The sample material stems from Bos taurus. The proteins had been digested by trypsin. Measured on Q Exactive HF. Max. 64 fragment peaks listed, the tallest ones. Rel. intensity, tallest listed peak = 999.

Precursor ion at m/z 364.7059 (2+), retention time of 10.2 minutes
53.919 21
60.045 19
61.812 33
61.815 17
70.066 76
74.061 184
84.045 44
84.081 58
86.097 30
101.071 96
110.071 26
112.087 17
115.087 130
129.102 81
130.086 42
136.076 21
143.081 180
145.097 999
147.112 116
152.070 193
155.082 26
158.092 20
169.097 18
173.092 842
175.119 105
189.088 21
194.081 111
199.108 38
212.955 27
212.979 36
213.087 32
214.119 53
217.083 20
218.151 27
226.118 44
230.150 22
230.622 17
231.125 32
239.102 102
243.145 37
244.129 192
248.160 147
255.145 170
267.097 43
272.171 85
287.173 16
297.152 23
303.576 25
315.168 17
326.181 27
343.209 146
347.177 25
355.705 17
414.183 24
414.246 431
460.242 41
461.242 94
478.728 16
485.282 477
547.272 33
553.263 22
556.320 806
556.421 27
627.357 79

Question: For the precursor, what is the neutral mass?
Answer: Multiplying (m/z − 1.00728) by 2 gives a neutral mass of 727.397 Da.

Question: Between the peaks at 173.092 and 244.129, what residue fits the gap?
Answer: It works out to 71.037, which fits alanine (A) (residue mass 71.037).

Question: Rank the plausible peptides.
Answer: TAAAAAPR - 0.99

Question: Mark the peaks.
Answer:
m/z 70.066: immonium P
m/z 74.061: a1
m/z 112.087: immonium R-NH3
m/z 115.087: internal-AA-CO
m/z 143.081: internal-AA
m/z 145.097: a2
m/z 155.082: b2-H2O
m/z 158.092: y1-NH3
m/z 169.097: internal-AP
m/z 173.092: b2
m/z 175.119: y1
m/z 214.119: internal-AAA
m/z 226.118: b3-H2O
m/z 243.145: y5++
m/z 244.129: b3
m/z 255.145: y2-NH3
m/z 272.171: y2
m/z 287.173: a4
m/z 297.152: b4-H2O
m/z 315.168: b4
m/z 326.181: y3-NH3
m/z 343.209: y3
m/z 414.246: y4
m/z 485.282: y5
m/z 556.320: y6
m/z 627.357: y7

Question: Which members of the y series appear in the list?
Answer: y1, y2, y3, y4, y5, y6 and y7.